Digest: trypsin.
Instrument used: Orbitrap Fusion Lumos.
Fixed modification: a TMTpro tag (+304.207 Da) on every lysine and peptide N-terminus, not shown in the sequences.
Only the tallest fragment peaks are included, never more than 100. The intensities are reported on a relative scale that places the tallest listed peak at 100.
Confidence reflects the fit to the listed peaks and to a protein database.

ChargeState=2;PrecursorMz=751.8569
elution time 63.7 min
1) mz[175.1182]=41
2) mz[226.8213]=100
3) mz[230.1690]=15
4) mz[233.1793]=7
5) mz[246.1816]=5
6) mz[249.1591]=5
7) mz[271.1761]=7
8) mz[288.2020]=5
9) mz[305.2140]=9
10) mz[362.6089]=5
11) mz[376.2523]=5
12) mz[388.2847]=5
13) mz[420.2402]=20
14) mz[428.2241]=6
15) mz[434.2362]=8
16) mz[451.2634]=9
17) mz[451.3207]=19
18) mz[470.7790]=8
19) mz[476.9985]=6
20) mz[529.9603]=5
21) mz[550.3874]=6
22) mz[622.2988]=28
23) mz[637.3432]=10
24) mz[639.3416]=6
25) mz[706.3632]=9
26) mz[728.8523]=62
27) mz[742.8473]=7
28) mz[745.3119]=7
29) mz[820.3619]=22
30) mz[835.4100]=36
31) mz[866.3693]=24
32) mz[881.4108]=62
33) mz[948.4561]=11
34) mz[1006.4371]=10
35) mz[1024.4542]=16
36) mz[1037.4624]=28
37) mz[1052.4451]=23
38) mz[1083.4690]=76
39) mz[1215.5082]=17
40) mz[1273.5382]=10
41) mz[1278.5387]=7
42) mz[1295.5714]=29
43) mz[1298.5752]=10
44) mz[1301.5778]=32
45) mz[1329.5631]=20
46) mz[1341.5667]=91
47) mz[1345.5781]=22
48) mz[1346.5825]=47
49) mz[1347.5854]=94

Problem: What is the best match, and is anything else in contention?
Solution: DSDEDWYLR, 0.99

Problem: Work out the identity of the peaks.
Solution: 175.1182 [y1] | 271.1761 [y2-NH3] | 288.2020 [y2] | 305.2140 [intact tag] | 420.2402 [b1] | 434.2362 [y3-NH3] | 451.2634 [y3] | 622.2988 [b3] | 637.3432 [y4] | 742.8473 [precursor-H2O^2] | 866.3693 [b5] | 881.4108 [y6] | 1024.4542 [a6] | 1052.4451 [b6] | 1083.4690 [y8] | 1215.5082 [b7]